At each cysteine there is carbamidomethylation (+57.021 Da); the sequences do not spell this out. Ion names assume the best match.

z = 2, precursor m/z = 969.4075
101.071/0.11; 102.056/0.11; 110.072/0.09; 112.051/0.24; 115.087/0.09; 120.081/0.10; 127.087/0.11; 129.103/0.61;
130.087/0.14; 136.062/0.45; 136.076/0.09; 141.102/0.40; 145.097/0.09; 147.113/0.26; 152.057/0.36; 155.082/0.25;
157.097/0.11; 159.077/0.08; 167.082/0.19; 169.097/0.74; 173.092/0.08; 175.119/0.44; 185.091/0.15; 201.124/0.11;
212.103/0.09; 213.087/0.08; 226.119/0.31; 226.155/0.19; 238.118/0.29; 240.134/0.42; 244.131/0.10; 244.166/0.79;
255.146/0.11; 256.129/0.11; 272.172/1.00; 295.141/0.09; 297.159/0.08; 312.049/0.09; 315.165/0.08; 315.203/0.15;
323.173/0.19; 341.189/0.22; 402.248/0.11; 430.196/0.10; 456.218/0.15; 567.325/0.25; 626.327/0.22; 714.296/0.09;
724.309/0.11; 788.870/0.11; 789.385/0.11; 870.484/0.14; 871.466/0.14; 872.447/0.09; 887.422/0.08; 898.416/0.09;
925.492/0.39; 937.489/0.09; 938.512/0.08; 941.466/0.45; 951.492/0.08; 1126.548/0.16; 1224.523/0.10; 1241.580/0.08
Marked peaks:
* 175.119 = y1
* 272.172 = y2
* 724.309 = y6
* 1224.523 = y11
* 169.097 = b2
* 240.134 = b3
* 714.296 = b7
* 255.146 = y2-17
* 456.218 = y4-98
* 626.327 = y6-98
* 1126.548 = y11-98
* 1241.580 = y12-98
* 323.173 = b4-18
* 141.102 = a2
* 226.119 = int(AAT-18)
* 244.131 = int(AAT)
* 101.071 = Q immonium
* 102.056 = E immonium
Best candidate: PAATEEDGSDQIGLDS[Phospho]PR
Match confidence: 99%
Precursor error: -2.4 ppm
Bond coverage: 6 of 17

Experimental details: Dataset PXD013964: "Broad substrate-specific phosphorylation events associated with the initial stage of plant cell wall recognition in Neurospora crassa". Species sampled: Neurospora crassa. The instrument was Q Exactive.